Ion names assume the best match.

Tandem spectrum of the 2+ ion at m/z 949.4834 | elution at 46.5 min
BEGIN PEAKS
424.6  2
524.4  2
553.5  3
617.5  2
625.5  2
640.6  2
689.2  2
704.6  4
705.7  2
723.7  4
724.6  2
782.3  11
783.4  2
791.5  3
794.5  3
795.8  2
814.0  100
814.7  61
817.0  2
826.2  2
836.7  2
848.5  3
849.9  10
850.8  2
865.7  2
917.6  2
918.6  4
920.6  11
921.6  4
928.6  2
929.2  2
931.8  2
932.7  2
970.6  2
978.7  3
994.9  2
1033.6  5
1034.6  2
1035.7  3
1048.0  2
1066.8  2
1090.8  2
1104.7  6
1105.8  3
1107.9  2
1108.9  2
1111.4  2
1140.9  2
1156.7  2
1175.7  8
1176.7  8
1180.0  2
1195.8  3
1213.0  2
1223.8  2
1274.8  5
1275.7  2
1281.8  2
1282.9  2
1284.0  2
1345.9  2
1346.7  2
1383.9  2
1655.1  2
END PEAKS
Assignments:
553.5,b6
617.5,y5
704.6,y6
723.7,b8
791.5,y7
794.5,b9
814.0,y16^2
849.9,y17^2
920.6,y8
921.6,y8 13C
978.7,b11
1033.6,y9
1034.6,y9 13C
1104.7,y10
1105.8,y10 13C
1175.7,y11
1176.7,b13-H2O
1274.8,y12
1275.7,y12 13C
1281.8,b14
Candidate: SLAPPSAVAAIESSPEM[Oxidation]PK
Probability: 99%
PTMs: oxidation on M17 | Elemental formula: C82H136N20O29S | Calculated mass: 1896.9503 Da | Precursor error: +1.0 ppm | Bond coverage: 11 of 18 | Stretches of unproven order: S1-L2, P4-S6, P15-K19

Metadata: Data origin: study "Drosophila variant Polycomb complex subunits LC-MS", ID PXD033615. The sample material stems from Drosophila melanogaster. Recorded for this sample: material: embryo nuclear extract; time: 12 to 24 h embryos; treatment: bait Jarid2; genotype: BioTAP-tagged transgenic line; method: BioTAP-XL affinity purification. Proteins were cut into peptides with trypsin. Fragmentation | CID. Fragment tolerance: 0.5 m/z.